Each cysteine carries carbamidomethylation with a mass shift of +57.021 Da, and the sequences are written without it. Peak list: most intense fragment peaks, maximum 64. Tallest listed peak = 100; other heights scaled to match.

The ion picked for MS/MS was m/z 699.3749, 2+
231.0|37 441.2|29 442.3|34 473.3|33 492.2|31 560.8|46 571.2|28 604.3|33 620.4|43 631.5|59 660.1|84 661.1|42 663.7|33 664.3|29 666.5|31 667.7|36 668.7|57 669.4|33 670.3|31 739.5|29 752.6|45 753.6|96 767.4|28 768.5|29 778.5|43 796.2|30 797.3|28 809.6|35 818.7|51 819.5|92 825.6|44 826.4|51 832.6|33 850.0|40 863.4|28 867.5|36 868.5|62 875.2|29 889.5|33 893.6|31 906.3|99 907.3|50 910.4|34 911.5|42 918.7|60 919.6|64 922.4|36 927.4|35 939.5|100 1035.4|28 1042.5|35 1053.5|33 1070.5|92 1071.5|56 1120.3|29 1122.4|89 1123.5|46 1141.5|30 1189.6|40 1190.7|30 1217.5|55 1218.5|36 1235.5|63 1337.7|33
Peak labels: y(5) at 631.5, y(6) at 778.5, y(7) at 906.3, y(8) at 1035.4, y(9) at 1122.4, y(10) at 1235.5, b(4) at 492.2, b(5) at 620.4, b(6) at 767.4, b(7) at 868.5, b(8) at 939.5, b(9) at 1070.5, b(10) at 1217.5, y(3)-H2O at 441.2, a(6) at 739.5, y(7) M+1 at 907.3, b(9) M+1 at 1071.5, y(9) M+1 at 1123.5, b(10) M+1 at 1218.5
Proposed sequence: R(+6.02)ISEQFTAMFR(+6.02) (99%)
PTMs: a heavy SILAC label on R1 and a heavy SILAC label on R11 | Formula: C49[13C]12H96N18O17S | Error: +2.0 ppm | Bond coverage: 10 of 10 | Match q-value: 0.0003 | Stretches of unproven order: none

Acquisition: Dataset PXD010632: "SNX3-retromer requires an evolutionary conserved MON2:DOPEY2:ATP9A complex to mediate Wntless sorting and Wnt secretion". This sample is of Homo sapiens origin. The study identifies interaction partners of the retromer-associated sorting nexin SNX3 in human cells to understand how SNX3-retromer sorts the Wnt chaperone Wntless. GFP, GFP-SNX3 and GFP-SNX12 expressing RPE-1 cells were SILAC-labelled, immunoisolated with GFP traps, pooled and analysed together in one multiplexed LC-MS/MS dataset. The sample: strain: RPE-1; material: cell lysate; extract: GFP nanotrap immunoprecipitation; silac channels: GFP (light), GFP-SNX3 (medium), GFP-SNX12 (heavy). Protein digestion was performed with trypsin. How were the spectra acquired? On LTQ Orbitrap Velos, using CID. Expect fragment mass errors of up to 0.5 m/z.